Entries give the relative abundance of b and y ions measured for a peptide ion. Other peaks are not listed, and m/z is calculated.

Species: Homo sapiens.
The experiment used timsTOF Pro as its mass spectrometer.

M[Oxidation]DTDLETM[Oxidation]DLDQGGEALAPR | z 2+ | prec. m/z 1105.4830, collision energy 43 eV
[
m/z:263.070 rel_int:27 assignment:b2
m/z:272.172 rel_int:79 assignment:y2
m/z:343.209 rel_int:100 assignment:y3
m/z:364.117 rel_int:32 assignment:b3
m/z:456.293 rel_int:96 assignment:y4
m/z:479.144 rel_int:43 assignment:b4
m/z:527.330 rel_int:74 assignment:y5
m/z:592.228 rel_int:46 assignment:b5
m/z:656.373 rel_int:39 assignment:y6
m/z:713.394 rel_int:32 assignment:y7
m/z:721.271 rel_int:48 assignment:b6
m/z:770.416 rel_int:52 assignment:y8
m/z:822.319 rel_int:18 assignment:b7
m/z:898.474 rel_int:28 assignment:y9
m/z:969.354 rel_int:21 assignment:b8
m/z:1013.501 rel_int:45 assignment:y10
m/z:1084.381 rel_int:34 assignment:b9
m/z:1126.585 rel_int:40 assignment:y11
m/z:1197.465 rel_int:31 assignment:b10
m/z:1241.612 rel_int:6 assignment:y12
m/z:1388.647 rel_int:22 assignment:y13
m/z:1440.551 rel_int:24 assignment:b12
m/z:1489.695 rel_int:21 assignment:y14
m/z:1497.572 rel_int:15 assignment:b13
m/z:1683.636 rel_int:30 assignment:b15
]

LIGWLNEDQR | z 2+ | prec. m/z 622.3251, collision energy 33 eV
[
m/z:284.197 rel_int:56 assignment:b3
m/z:303.178 rel_int:100 assignment:y2
m/z:470.276 rel_int:22 assignment:b4
m/z:547.247 rel_int:41 assignment:y4
m/z:583.360 rel_int:56 assignment:b5
m/z:661.290 rel_int:83 assignment:y5
m/z:774.374 rel_int:40 assignment:y6
m/z:1017.475 rel_int:45 assignment:y8
]

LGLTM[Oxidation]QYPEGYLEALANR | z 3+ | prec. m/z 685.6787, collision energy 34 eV
[
m/z:284.197 rel_int:24 assignment:b3
m/z:289.162 rel_int:22 assignment:y2
m/z:337.185 rel_int:48 assignment:y6++
m/z:360.199 rel_int:18 assignment:y3
m/z:473.283 rel_int:19 assignment:y4
m/z:532.280 rel_int:26 assignment:b5
m/z:544.320 rel_int:37 assignment:y5
m/z:616.817 rel_int:21 assignment:y11++
m/z:660.339 rel_int:4 assignment:b6
m/z:673.363 rel_int:100 assignment:y6
m/z:762.378 rel_int:23 assignment:y13++
m/z:786.447 rel_int:35 assignment:y7
m/z:823.402 rel_int:12 assignment:b7
m/z:920.455 rel_int:9 assignment:b8
m/z:949.510 rel_int:18 assignment:y8
m/z:1006.532 rel_int:9 assignment:y9
m/z:1049.497 rel_int:23 assignment:b9
m/z:1106.519 rel_int:23 assignment:b10
m/z:1269.582 rel_int:35 assignment:b11
m/z:1382.666 rel_int:10 assignment:b12
]

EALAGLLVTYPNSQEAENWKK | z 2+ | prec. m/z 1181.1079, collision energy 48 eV
[
m/z:555.314 rel_int:53 assignment:b6
m/z:668.398 rel_int:87 assignment:b7
m/z:704.373 rel_int:84 assignment:y5
m/z:767.466 rel_int:41 assignment:b8
m/z:868.514 rel_int:69 assignment:b9
m/z:904.452 rel_int:100 assignment:y7
m/z:1233.586 rel_int:41 assignment:y10
]

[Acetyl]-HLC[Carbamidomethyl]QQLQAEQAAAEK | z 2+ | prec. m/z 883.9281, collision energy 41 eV
[
m/z:276.155 rel_int:56 assignment:y2
m/z:293.161 rel_int:31 assignment:b2
m/z:347.193 rel_int:100 assignment:y3
m/z:418.230 rel_int:99 assignment:y4
m/z:453.191 rel_int:79 assignment:b3
m/z:489.267 rel_int:62 assignment:y5
m/z:617.325 rel_int:35 assignment:y6
m/z:709.309 rel_int:81 assignment:b5
m/z:817.405 rel_int:62 assignment:y8
m/z:822.393 rel_int:29 assignment:b6
m/z:945.464 rel_int:14 assignment:y9
m/z:950.451 rel_int:58 assignment:b7
m/z:1021.488 rel_int:38 assignment:b8
m/z:1058.548 rel_int:40 assignment:y10
m/z:1150.531 rel_int:49 assignment:b9
m/z:1186.606 rel_int:29 assignment:y11
m/z:1278.590 rel_int:50 assignment:b10
]